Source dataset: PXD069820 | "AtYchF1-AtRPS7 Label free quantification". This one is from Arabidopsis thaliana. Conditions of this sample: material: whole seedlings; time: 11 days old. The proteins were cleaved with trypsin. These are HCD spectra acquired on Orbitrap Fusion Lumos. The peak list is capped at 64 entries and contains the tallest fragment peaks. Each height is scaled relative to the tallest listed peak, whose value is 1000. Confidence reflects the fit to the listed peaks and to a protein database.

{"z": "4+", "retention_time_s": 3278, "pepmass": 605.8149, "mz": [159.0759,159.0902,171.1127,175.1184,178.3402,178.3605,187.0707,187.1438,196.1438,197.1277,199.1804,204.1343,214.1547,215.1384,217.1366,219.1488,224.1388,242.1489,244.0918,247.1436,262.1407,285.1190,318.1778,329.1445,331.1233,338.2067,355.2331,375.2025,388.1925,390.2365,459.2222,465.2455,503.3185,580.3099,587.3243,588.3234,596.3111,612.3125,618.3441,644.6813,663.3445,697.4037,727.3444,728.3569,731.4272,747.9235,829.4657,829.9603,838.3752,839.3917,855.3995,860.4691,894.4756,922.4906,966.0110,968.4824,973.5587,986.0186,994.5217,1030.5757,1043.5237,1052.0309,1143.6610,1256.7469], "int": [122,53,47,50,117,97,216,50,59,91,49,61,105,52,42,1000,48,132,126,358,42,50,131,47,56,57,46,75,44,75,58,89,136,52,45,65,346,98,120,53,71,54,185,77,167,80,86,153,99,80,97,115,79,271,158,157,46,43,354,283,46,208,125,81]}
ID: FVADGSGEYTHLLGLELDLKDK, firm, 99%
Intensity explained: 62%
Bonds covered: 18 of 21
Observed mass: 2419.230 Da
Residues whose order the peaks leave open: F1-V2, G7-E8, D21-K22
Identified fragments:
219.1488: a2
247.1436: b2
994.5217: y18(2+)
1030.5757: y9
922.4906: y16(2+)
187.0707: int. AD
1052.0309: y19(2+)
731.4272: y6
966.0110: y17(2+)
829.9603: y14(2+)+i
503.3185: y4
318.1778: b3
244.0918: int. ADG
1143.6610: y10
159.0759: int. AD-CO
618.3441: y5
860.4691: y7
829.4657: y14(2+)
1256.7469: y11
747.9235: y13(2+)
390.2365: y3
663.3445: y18(3+)
331.1233: int. ADGS
697.4037: y12(2+)
171.1127: int. VA
973.5587: y8
1043.5237: y19-NH3(2+)
986.0186: y18-NH3(2+)
262.1407: y2